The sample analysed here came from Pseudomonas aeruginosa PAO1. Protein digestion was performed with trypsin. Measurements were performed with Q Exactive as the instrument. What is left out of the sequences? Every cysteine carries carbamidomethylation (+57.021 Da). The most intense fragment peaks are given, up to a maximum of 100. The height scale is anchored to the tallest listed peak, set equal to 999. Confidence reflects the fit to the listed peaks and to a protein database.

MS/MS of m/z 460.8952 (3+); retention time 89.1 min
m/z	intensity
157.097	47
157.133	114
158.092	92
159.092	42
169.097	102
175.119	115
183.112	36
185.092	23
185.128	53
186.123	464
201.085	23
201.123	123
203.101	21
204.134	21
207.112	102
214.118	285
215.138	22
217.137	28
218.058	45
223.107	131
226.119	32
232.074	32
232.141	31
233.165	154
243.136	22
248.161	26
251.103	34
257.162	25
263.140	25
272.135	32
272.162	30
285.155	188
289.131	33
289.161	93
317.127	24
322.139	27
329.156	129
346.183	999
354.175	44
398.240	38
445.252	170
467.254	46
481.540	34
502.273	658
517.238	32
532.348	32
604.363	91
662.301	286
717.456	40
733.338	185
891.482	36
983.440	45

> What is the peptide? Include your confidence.
NVALSYACGVGGGR
Match confidence: 0.99

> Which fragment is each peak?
{"157.097": "int GV", "157.133": "int AL-CO", "158.092": "y1-NH3", "175.119": "y1", "183.112": "int LS-H2O", "185.128": "int AL", "186.123": "a2", "201.123": "int LS", "214.118": "b2", "218.058": "int CG", "223.107": "int SY-CO", "232.074": "int AC", "232.141": "y2", "251.103": "int SY", "257.162": "a3", "272.135": "y3-NH3", "272.162": "int ALS", "285.155": "b3", "289.161": "y3", "317.127": "int CGV", "322.139": "int SYA", "329.156": "y4-NH3", "346.183": "y4", "398.240": "b4", "445.252": "y5", "467.254": "b5-H2O", "502.273": "y6", "662.301": "y7", "733.338": "y8", "983.440": "y10"}

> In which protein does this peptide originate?
Ketol-acid reductoisomerase (NADP(+)) (ilvC, Q9HVA2), residues 162 to 175.